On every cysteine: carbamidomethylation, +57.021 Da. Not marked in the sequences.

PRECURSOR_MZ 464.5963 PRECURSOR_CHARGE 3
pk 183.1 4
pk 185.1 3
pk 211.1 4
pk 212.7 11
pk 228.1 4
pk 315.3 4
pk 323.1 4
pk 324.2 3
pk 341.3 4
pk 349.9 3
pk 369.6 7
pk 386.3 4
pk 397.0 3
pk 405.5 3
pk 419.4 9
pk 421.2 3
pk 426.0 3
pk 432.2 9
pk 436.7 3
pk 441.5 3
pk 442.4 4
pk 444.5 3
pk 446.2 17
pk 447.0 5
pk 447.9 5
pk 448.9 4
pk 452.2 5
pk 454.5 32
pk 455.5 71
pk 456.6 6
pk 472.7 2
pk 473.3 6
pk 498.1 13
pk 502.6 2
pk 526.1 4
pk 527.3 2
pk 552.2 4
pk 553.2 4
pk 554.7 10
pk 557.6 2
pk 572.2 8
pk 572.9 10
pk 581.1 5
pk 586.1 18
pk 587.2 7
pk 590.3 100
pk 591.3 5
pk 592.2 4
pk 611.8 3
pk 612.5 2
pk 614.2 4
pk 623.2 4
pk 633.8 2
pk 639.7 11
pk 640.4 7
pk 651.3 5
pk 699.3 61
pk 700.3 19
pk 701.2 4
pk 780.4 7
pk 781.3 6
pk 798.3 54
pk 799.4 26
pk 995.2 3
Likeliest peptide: IVAITGSN[+0.9840]GKTTTK (0.85)
Calculated mass: 1390.7668 Da; Mass error: +0.2 ppm; Cleavages seen: 6 of 13; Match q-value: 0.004; Protein match: UDP-N-acetylmuramoyl-tripeptide--D-alanyl-D-alanine ligase (murF, A0A2T5IF31); Species: Trichococcus patagoniensis; Neutral mass: 1390.767 Da; Order taken from the database: I4-T5, S7-T12, T13-K14
Peak assignments: y8(2+) 419.4; y4-H2O 432.2; y9(2+) 447.9; y10(2+) or b5 498.1; y11(2+) 554.7; b12(2+) 572.9; y12(2+) 590.3; y13(2+) 639.7

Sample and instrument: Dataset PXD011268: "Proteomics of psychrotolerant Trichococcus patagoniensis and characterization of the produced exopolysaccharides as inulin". The sample was obtained from Trichococcus patagoniensis. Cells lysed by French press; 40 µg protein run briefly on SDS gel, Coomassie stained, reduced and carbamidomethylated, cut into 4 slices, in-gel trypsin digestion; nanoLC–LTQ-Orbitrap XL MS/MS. Sample details: strain: DSM 18806T; material: cells; treatment: growth at 30 °C; extract: French press lysate, in-gel tryptic digest; fraction: gel slice b. The proteins had been digested by trypsin. The data were collected using CID fragmentation. MS2 resolution: low (0.5 m/z tolerance).